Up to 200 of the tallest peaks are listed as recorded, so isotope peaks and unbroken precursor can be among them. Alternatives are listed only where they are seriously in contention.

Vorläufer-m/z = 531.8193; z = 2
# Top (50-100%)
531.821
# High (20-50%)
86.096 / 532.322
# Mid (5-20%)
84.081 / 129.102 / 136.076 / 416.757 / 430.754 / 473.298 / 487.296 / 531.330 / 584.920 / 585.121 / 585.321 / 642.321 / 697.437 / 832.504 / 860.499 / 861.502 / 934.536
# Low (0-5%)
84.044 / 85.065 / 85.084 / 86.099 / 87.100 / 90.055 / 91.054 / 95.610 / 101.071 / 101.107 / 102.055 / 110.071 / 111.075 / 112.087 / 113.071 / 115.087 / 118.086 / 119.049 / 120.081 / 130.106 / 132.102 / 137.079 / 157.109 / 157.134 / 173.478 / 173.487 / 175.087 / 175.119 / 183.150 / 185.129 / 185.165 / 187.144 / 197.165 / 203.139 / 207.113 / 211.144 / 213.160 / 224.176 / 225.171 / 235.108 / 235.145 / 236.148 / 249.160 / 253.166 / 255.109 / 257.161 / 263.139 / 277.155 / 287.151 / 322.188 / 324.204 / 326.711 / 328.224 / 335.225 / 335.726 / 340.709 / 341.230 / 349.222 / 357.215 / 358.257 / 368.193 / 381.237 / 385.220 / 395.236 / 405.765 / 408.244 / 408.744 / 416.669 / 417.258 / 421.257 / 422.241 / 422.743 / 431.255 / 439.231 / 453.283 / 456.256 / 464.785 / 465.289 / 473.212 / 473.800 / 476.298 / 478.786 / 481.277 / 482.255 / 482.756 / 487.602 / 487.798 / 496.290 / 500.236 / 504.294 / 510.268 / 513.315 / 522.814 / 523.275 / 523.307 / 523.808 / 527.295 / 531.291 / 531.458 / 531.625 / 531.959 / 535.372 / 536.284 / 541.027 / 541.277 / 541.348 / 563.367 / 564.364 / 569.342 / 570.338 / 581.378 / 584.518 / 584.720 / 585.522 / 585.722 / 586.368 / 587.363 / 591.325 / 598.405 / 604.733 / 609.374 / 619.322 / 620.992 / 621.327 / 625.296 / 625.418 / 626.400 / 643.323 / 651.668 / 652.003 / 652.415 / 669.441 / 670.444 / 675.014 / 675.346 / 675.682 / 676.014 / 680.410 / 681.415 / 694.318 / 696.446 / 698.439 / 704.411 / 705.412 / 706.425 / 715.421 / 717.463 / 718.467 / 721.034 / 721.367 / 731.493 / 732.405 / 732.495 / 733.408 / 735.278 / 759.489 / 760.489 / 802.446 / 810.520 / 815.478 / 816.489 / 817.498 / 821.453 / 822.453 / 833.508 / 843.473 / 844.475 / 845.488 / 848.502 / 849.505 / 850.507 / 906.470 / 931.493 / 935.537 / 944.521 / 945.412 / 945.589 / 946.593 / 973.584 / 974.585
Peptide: KLDRLAYIA
Reliability: confident, 99%
Chemical formula: C49H83N13O13
Calculated mass: 1061.6233 Da
Backbone bonds with an ion: 8 of 8
Protein match: Large ribosomal subunit protein eL29 (RPL29, P47914)
Residues: 92-100
Taxon: Homo sapiens
Neutral mass: 1061.624 Da
Residues whose order the peaks leave open: none
Marked peaks:
- 84.081: imm(K-NH3)
- 85.084: imm(K-NH3) 13C
- 86.096: imm(L/I)
- 87.100: imm(L/I) 13C
- 90.055: y1+
- 101.107: a1+
- 112.087: imm(R-NH3)
- 136.076: imm(Y)
- 137.079: imm(Y) 13C
- 185.129: y2-H2O+
- 203.139: y2+
- 224.176: b2-H2O+
- 257.161: b4++
- 340.709: b6-NH3++
- 349.222: b6++
- 357.215: b3+
- 385.220: internal LDR
- 422.241: b7-NH3++
- 422.743: b7-NH3++ 13C
- 430.754: b7++
- 431.255: b7++ 13C
- 456.256: internal DRLA
- 478.786: b8-NH3++
- 487.296: b8++
- 487.798: b8++ 13C
- 496.290: b4-NH3+
- 504.294: internal RLAY
- 513.315: b4+
- 522.814: parent-H2O++
- 523.307: parent-NH3++
- 523.808: parent-NH3++ 13C
- 531.821: parent++
- 532.322: parent++ 13C
- 598.405: a5+
- 609.374: b5-NH3+
- 626.400: b5+
- 669.441: a6+
- 670.444: a6+ 13C
- 680.410: b6-NH3+
- 681.415: b6-NH3+ 13C
- 697.437: b6+
- 698.439: b6+ 13C
- 706.425: y6+
- 821.453: y7+
- 822.453: y7+ 13C
- 832.504: a7+
- 833.508: a7+ 13C
- 843.473: b7-NH3+
- 844.475: b7-NH3+ 13C
- 860.499: b7+
- 861.502: b7+ 13C
- 934.536: y8+
- 935.537: y8+ 13C
- 945.589: a8+
- 946.593: a8+ 13C
- 973.584: b8+
- 974.585: b8+ 13C
Probable co-eluting peptide: RLAADDFRV (2+, m/z 531.79): y1+ 118.086, b3+ 341.230, y3+ 421.257, b5+ 527.295, y4+ 536.284, b6+ 642.321, y8+ 906.470

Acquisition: Species: Homo sapiens. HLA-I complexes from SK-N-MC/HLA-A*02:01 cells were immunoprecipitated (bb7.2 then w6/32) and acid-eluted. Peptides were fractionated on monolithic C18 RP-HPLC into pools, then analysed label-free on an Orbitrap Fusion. Conditions of this sample: run type: fraction series; strain: SK-N-MC expressing HLA-A*02:01; material: cells; health: Ewing sarcoma; treatment: interferon gamma; dose: 100 IU/mL; time: 24 h; extract: HLA class I peptides (bb7.2 immunoprecipitation); fraction: 10. Enzyme: none (no digestion step). MS/MS on Orbitrap Fusion, fragmentation by HCD.